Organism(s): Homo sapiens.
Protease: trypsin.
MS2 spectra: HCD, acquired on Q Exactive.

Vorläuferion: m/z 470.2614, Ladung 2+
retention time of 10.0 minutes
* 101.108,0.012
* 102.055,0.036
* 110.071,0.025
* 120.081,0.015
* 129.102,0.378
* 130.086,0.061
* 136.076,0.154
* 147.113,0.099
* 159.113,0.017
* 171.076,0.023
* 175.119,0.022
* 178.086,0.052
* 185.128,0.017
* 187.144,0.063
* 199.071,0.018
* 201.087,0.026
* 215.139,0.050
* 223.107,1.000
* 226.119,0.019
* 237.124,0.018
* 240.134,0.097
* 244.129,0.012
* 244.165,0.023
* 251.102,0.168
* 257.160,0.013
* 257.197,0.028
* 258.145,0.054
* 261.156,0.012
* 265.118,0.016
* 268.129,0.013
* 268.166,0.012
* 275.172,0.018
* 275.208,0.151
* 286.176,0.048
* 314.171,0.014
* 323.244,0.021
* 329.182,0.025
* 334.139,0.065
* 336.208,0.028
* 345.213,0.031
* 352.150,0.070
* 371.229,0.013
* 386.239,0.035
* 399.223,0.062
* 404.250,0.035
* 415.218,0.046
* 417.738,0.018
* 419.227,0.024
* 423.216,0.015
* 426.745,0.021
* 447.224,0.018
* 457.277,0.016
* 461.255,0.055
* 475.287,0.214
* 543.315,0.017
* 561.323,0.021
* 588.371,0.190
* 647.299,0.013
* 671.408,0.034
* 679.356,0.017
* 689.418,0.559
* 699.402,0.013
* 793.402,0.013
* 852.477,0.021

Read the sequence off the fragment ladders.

The neutral mass is 938.508 Da for the 2+ precursor at m/z 470.2614.

y ions: C-terminus first, starting mass water plus a proton (19.018):
y1 147.113: +128.095 = K
y2 275.208: +128.095 = K
y3 404.250: +129.042 = E
y4 475.287: +71.037 = A
y5 588.371: +113.084 = L/I
y6 689.418: +101.047 = T
y7 852.477: +163.059 = Y
Gap from the last y ion to MH+: 87.04 = S

b ladder as read from the N-terminus, with a proton (1.007) as the base:
b2 251.102: +250.095 = tentatively S + Y, order unknown
b3 352.150: +101.048 = T
b ion 793.402: +441.252 = an unresolved gap
Subtracting water and the last b ion from MH+: 128.10 = K

This spectrum was matched to SYTLAEKK, which has a computed mass of 938.507 Da. Telling L from I takes more than these masses.

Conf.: very high
Fragment annotation: 101.11 [immonium K] | 102.06 [immonium E] | 129.10 [y_1-H2O] | 130.09 [y_1-NH3] | 136.08 [immonium Y] | 147.11 [y_1] | 185.13 [int. LA] | 187.14 [int. TL-CO] | 201.09 [int. AE] | 215.14 [int. TL] | 223.11 [a_2] | 237.12 [int. YT-CO] | 240.13 [int. EK-H2O] | 251.10 [b_2] | 257.20 [y_2-H2O] | 258.15 [int. EK] | 265.12 [int. YT] | 275.21 [y_2] | 286.18 [y_5-NH3^2+] | 314.17 [int. LAE] | 329.18 [int. AEK] | 334.14 [b_3-H2O] | 336.21 [y_6-H2O^2+] | 345.21 [y_6^2+] | 352.15 [b_3] | 386.24 [y_3-H2O] | 404.25 [y_3] | 415.22 [int. TLAE] | 417.74 [y_7-H2O^2+] | 426.75 [y_7^2+] | 447.22 [b_4-H2O] | 457.28 [y_4-H2O] | 461.26 [p-H2O^2+] | 475.29 [y_4] | 588.37 [y_5] | 647.30 [b_6-H2O] | 671.41 [y_6-H2O] | 689.42 [y_6] | 793.40 [b_7] | 852.48 [y_7]